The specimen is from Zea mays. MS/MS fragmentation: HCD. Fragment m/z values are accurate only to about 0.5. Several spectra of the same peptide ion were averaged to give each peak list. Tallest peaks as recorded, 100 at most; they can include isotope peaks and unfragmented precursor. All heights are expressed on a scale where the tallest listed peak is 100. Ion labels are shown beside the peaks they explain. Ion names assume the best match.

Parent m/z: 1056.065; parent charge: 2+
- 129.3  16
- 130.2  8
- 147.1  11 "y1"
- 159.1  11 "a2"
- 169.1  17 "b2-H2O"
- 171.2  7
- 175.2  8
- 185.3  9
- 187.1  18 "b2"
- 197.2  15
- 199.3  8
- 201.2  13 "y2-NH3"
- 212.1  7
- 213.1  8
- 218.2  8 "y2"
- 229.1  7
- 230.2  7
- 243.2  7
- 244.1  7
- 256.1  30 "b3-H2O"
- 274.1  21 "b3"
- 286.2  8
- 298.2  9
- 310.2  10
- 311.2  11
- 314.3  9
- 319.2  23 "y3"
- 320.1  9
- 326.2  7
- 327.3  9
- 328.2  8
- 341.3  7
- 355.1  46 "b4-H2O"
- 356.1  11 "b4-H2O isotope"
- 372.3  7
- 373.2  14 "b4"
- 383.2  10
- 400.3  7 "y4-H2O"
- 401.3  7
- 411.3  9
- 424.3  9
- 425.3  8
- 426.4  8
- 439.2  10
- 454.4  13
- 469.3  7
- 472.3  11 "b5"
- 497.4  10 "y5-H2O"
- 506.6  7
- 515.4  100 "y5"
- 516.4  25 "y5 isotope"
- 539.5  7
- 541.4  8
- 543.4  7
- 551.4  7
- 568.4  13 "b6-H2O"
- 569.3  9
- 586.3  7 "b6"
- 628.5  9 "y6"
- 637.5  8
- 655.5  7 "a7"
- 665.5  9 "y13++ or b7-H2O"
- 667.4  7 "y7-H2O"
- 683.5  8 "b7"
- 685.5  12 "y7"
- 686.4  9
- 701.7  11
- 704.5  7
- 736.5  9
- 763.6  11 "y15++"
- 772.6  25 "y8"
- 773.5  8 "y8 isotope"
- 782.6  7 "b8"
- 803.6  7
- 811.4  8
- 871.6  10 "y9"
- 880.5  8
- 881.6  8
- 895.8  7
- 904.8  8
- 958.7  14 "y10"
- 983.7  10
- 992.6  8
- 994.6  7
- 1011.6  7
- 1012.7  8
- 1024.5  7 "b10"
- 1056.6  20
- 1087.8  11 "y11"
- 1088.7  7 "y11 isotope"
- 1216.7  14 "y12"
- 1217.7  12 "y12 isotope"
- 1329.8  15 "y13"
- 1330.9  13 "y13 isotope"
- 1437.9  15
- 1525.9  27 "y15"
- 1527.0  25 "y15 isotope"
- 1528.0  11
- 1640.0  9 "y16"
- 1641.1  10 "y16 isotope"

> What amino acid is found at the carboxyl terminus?
That is lysine (K).

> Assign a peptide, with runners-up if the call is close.
DASVVNPVLEESVSGIPVTAK
Probability correct: 99%
Lower-ranked matches: nothing close

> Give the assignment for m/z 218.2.
For m/z 218.2, the assignment is y2: the last 2 residues (AK), charge 1+.

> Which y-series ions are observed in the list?
y1, y2, y3, y5, y6, y7, y8, y9, y10, y11, y12, y13, y15 and y16.